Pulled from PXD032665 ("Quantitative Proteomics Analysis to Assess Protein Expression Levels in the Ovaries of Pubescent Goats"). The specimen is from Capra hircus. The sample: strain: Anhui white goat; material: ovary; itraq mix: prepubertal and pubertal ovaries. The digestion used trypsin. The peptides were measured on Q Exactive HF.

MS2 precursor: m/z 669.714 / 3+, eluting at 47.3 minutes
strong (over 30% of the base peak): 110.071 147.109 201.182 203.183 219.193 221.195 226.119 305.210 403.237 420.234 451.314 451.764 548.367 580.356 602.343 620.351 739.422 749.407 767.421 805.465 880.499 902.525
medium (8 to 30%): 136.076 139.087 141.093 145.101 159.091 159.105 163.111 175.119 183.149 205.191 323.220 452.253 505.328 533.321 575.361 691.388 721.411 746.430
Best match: (itraq8)-DLSFLPQPPQEK(itraq8), confident, 99%
Theoretical neutral mass: 2006.1298 Da | Share of listed intensity explained: 58% | Backbone bonds with an ion: 9 of 11 | Termini: one end was not made by the enzyme | Order taken from the database: P6-Q7, P9-Q10
Fragment annotation: 226.119: internal-PQ | 305.210: tag ion | 403.237: y4++ | 420.234: b1 | 451.314: y1 | 451.764: y5++ | 505.328: a2 | 533.321: b2 | 580.356: y2 | 602.343: b3-H2O | 620.351: b3 | 691.388: y3-NH3 | 739.422: a4 | 749.407: b4-H2O | 767.421: b4 | 805.465: y4 | 880.499: b5 | 902.525: y5